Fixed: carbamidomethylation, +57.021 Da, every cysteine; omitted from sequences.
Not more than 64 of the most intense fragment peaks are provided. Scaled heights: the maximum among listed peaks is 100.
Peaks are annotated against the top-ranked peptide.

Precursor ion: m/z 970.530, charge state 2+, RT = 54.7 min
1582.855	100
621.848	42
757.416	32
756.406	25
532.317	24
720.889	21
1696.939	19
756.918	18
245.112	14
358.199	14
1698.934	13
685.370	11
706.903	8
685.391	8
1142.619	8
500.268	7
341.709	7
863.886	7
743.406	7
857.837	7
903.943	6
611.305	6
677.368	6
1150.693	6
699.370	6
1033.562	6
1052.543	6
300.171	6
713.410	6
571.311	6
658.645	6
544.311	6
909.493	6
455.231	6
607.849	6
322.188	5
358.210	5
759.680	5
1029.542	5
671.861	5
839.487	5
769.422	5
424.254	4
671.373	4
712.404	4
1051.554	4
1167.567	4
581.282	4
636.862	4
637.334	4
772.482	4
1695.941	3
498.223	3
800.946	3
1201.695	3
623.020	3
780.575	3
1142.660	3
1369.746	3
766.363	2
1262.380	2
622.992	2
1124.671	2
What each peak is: {"y2": 245.112, "b3": 322.188, "y3": 358.199, "y5": 500.268, "b5": 532.317, "y6": 571.311, "int. PGDLDL": 611.305, "b13++": 685.370, "y7": 699.370, "b14++": 720.889, "b15++": 756.406, "b10": 1029.542, "b11": 1142.619, "b13": 1369.746, "b16": 1582.855, "b17": 1695.941}
Match: HALPIPGDLDLVQAAALPE
Confidence in the match: 99%
PTMs: none | Formula: C88H142N22O27 | Calculated monoisotopic mass: 1939.0415 Da | Bonds covered: 10 of 18 | Source protein: NAD(P)H quinone oxidoreductase, PIG3 family (CCNA_03402, A0A0H3CBI0) | Protein's organism: Caulobacter vibrioides | Measured neutral mass: 1939.045 Da

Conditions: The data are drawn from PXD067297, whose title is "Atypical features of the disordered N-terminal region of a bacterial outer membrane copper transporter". The analysed material came from Caulobacter vibrioides NA1000. The peptides come from proteins digested with trypsin. Data were collected on timsTOF Pro.